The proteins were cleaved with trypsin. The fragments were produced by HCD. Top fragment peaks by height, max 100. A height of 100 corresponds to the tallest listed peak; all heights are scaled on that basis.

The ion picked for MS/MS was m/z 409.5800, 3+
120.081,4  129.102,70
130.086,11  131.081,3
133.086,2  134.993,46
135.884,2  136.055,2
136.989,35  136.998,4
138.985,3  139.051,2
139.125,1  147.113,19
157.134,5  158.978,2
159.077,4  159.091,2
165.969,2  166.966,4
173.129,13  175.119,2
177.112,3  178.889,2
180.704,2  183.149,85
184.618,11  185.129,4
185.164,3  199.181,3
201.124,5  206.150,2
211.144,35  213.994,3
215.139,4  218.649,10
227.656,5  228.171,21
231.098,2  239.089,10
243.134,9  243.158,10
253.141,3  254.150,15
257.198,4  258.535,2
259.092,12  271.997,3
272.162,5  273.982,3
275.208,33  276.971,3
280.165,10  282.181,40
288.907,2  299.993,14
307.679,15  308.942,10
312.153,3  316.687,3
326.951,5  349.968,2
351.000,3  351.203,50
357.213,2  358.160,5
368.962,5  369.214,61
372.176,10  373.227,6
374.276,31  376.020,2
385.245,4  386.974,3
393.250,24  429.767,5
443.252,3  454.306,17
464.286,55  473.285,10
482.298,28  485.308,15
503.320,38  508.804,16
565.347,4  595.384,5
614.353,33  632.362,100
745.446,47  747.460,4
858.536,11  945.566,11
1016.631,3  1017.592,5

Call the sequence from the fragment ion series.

Precursor: m/z 409.5800; charge: 3+; neutral mass: 1225.718 Da.

From a start of water plus a proton (19.018), the y ions read from the C-terminal end:
y1 147.113: +128.095 = K
y2 275.208: +128.095 = K
y3 374.276: +99.068 = V
y4 503.320: +129.044 = E
y5 632.362: +129.042 = E
y6 745.446: +113.084 = L/I
y7 858.536: +113.090 = L/I
y8 945.566: +87.030 = S
Remaining mass between the last y ion and MH+: 281.16 = an unassigned stretch

The b ladder begins at 1.007 (a proton) and is read from the N-terminus:
b2 211.144: +210.137 = perhaps L/I + P (order unknown)
b3 282.181: +71.037 = A
b4 369.214: +87.033 = S
b5 482.298: +113.084 = L/I
b6 595.384: +113.086 = L/I

What the steps support is <210.137>ASLLEEVKK; they leave the rest open. Each L may be isoleucine.

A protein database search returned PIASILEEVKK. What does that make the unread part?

210.137 Da is PI, whose residues add up to 210.137.
Peptide mass: 1225.728 Da (calculated).

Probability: 0.90
Peak identities: y1 (147.113); y2 (275.208); y3 (374.276); y4 (503.320); y5 (632.362); y5^2 (316.687); y6 (745.446); y6^2 (373.227); y7 (858.536); y7^2 (429.767); y8 (945.566); y8^2 (473.285); y9^2 (508.804); y10^2 (565.347); b2 (211.144); b3 (282.181); b4 (369.214); b5 (482.298); b6 (595.384); y1-18 (129.102); y1-17 (130.086); y2-18 (257.198); y4-18 (485.308); y4-18^2 (243.158); y5-18 (614.353); y5-18^2 (307.679); b4-18 (351.203); b5-18 (464.286); a2 (183.149); a5 (454.306); int AS-28 (131.081); int IA-28 (157.134); int AS (159.077); int SI-28 (173.129); int IA (185.129); int SI (201.124); int LE-28 (215.139); int VK (228.171); int EE-28 (231.098); int LE (243.134); int IAS-18 (254.150); int EE (259.092); int IAS (272.162); int EVK (357.213); int EEV (358.160); int LEE (372.176); int IASI (385.245); int SILE (443.252)